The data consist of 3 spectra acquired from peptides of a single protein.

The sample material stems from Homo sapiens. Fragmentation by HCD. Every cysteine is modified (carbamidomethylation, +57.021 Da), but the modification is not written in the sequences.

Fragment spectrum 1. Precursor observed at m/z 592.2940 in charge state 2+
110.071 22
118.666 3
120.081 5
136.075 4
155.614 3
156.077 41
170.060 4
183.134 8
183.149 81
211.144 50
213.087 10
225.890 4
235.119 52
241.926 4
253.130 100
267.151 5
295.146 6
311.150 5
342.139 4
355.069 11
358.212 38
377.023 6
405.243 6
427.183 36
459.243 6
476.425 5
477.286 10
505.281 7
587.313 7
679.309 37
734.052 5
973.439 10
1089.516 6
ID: PIFFPDVDPH, high, 98%
Peak assignments:
- 156.077: y1
- 253.130: y2
- 679.309: y6
- 973.439: y8
- 211.144: b2
- 358.212: b3
- 505.281: b4
- 235.119: y2-H2O
- 183.149: a2
- 477.286: a4
- 213.087: int. PD
- 267.151: int. FF-CO
- 295.146: int. FF
- 427.183: int. PDVD
- 110.071: immonium H
- 120.081: immonium F

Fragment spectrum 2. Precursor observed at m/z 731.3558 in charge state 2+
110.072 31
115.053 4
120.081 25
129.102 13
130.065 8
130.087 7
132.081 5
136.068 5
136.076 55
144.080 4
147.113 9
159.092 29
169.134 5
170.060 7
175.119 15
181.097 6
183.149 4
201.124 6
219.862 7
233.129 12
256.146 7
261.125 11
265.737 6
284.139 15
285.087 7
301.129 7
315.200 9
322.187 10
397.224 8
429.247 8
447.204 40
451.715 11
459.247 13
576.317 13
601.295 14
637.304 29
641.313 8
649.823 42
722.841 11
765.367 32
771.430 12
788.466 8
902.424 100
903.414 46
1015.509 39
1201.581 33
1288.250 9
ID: YPWIHQFSNNR, high, 99%
Peak assignments:
- 175.119: y1
- 637.304: y5
- 765.367: y6
- 902.424: y7
- 451.715: y7++
- 1015.509: y8
- 1201.581: y9
- 601.295: y9++
- 649.823: y10++
- 261.125: b2
- 447.204: b3
- 641.313: y10-NH3++
- 233.129: a2
- 722.841: p-NH3++
- 256.146: int. PW-CO
- 284.139: int. PW
- 397.224: int. PWI
- 110.072: immonium H
- 120.081: immonium F
- 136.076: immonium Y
- 159.092: immonium W

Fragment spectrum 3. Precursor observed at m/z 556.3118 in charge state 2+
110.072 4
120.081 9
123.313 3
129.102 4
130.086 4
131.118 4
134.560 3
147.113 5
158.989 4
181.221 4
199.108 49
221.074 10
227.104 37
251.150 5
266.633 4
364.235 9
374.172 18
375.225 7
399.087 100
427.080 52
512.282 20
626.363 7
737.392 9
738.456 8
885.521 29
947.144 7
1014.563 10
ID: PQ(deam)FLLHLDK, high, 99%
Peak assignments:
- 147.113: y1
- 375.225: y3
- 512.282: y4
- 738.456: y6
- 885.521: y7
- 1014.563: y8
- 227.104: b2
- 374.172: b3
- 129.102: y1-H2O
- 130.086: y1-NH3
- 199.108: a2
- 251.150: int. LH
- 364.235: int. LLH
- 110.072: immonium H
- 120.081: immonium F

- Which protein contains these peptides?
  Carnosine N-methyltransferase (CARNMT1, Q8N4J0).

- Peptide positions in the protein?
  PQFLLHLDK (103-111), YPWIHQFSNNR (254-264), PIFFPDVDPH (272-281).

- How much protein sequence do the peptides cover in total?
  The sequence coverage is 30 of 409 residues, equal to 7%.